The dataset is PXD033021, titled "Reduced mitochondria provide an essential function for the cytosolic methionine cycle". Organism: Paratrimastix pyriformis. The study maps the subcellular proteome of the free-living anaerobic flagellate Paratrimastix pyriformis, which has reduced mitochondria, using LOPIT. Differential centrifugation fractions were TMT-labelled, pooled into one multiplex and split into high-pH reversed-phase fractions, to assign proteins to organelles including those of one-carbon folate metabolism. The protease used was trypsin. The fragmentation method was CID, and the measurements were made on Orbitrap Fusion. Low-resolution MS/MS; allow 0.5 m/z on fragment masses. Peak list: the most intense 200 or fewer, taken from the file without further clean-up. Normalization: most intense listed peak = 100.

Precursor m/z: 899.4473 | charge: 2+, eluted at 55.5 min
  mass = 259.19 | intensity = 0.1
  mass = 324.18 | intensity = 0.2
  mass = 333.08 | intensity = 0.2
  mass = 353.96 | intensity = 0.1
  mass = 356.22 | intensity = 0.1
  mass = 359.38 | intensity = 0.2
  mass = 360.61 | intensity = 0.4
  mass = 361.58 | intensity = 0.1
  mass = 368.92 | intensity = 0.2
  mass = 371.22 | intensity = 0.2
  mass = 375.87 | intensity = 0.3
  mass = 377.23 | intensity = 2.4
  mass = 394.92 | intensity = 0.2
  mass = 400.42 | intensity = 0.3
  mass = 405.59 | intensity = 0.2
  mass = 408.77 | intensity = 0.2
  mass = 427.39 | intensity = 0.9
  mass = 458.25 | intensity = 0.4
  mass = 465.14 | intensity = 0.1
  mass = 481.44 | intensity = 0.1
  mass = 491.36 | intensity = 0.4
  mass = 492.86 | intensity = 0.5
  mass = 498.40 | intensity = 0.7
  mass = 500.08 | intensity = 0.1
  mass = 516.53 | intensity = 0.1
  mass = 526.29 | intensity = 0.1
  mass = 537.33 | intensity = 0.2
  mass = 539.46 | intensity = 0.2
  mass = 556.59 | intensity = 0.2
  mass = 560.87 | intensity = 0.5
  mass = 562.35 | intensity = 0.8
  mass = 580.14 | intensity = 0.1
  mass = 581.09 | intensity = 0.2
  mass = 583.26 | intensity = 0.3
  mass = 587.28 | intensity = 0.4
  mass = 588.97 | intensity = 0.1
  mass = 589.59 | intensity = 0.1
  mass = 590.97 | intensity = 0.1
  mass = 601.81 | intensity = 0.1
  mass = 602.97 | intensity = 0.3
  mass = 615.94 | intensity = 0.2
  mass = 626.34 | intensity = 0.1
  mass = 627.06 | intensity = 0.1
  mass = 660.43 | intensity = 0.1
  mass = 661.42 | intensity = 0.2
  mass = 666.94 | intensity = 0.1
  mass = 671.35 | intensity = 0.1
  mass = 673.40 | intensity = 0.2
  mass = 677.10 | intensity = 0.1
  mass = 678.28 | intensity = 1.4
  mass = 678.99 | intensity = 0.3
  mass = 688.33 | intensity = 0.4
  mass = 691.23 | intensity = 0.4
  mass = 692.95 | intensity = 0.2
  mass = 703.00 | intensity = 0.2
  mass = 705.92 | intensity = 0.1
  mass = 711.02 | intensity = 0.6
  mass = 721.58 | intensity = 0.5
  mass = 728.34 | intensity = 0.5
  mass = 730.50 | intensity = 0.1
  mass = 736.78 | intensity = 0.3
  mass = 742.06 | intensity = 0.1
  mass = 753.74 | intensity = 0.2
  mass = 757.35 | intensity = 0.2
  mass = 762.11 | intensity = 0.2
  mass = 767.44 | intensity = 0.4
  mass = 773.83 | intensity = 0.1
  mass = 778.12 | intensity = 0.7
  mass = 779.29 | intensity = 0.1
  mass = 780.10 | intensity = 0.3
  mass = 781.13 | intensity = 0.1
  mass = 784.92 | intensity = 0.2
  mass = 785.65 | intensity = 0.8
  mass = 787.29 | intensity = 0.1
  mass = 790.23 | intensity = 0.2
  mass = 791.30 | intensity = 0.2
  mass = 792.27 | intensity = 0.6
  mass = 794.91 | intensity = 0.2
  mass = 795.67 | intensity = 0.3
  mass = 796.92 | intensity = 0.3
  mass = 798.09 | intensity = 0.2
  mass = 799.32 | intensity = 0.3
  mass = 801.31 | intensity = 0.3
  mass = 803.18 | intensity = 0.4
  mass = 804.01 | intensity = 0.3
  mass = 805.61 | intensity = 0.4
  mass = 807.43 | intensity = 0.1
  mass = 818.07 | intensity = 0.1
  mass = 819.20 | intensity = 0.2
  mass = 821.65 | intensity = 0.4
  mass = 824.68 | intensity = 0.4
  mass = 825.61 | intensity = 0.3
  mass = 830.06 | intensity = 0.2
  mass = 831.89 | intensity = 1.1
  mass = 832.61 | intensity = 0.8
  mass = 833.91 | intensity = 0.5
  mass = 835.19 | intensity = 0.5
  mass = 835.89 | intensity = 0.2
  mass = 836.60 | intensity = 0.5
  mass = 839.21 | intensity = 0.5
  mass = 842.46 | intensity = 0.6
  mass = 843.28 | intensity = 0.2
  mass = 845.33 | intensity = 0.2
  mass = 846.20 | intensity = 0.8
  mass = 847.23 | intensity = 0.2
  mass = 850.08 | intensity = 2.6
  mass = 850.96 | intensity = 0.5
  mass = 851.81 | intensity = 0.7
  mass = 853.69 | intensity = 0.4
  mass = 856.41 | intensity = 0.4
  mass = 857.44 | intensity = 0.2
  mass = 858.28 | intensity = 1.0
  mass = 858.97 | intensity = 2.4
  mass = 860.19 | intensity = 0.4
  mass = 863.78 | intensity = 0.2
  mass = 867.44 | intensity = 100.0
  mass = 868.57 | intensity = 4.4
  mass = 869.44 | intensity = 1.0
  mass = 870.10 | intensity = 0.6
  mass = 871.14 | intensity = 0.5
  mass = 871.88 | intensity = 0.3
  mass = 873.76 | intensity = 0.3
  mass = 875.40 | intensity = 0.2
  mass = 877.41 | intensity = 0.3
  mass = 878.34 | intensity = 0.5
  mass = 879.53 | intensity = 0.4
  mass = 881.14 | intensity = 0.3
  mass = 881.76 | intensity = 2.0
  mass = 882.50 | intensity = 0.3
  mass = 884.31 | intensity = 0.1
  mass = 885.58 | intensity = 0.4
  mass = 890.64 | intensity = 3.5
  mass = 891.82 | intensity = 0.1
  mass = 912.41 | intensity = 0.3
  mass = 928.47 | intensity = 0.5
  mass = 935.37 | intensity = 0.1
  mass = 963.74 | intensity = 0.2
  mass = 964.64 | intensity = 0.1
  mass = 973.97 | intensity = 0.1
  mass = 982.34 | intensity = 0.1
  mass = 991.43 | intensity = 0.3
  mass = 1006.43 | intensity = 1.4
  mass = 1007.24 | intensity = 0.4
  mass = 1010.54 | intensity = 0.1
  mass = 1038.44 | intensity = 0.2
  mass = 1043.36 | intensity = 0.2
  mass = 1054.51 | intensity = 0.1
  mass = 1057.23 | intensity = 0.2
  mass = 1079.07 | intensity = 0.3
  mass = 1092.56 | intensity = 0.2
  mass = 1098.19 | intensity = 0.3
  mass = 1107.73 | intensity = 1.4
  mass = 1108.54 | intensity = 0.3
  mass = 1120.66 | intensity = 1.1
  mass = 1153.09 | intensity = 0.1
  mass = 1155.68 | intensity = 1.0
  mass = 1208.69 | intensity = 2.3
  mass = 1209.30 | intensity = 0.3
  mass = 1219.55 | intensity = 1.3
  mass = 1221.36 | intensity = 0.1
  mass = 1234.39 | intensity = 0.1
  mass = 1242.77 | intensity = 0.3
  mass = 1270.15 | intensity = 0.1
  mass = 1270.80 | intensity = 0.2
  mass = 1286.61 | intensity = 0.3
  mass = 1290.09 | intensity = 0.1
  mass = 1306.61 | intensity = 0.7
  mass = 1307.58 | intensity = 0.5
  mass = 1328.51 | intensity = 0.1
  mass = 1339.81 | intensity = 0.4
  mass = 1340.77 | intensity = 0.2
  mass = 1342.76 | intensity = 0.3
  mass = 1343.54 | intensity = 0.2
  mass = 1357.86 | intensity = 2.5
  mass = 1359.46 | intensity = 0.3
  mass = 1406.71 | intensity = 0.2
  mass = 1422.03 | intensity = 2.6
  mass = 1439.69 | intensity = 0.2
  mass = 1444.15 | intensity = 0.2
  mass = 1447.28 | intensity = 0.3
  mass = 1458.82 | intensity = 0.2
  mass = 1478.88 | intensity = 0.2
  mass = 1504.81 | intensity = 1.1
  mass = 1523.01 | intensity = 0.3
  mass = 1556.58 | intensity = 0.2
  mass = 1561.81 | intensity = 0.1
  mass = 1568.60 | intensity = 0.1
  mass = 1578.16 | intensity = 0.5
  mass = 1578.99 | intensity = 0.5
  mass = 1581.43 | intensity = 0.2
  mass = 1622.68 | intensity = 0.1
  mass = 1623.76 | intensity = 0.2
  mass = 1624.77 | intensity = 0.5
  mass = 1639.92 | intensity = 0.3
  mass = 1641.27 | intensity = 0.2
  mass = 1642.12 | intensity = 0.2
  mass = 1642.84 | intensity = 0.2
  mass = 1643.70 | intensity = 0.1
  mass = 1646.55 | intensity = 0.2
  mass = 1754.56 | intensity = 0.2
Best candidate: (+229.16)-M(+15.99)NVTTAQEVSDTTR
ID confidence: fairly high, 90%
Modified residues: a TMT 6/10/11-plex tag on the N-terminus and oxidation on M1
Elemental formula: C69[13C]4H125N20[15N]O29S
Calculated mass: 1796.8777 Da
Share of listed intensity explained: 3%
Protein: HECT E3 ubiquitin ligase (PAPYR_11101, A0ABQ8U8Q8)
Position in protein: 2471-2484
Taxon: Paratrimastix pyriformis
Observed mass: 1796.880 Da
Fragment matches:
890.64: p-H2O^2+
1208.69: y11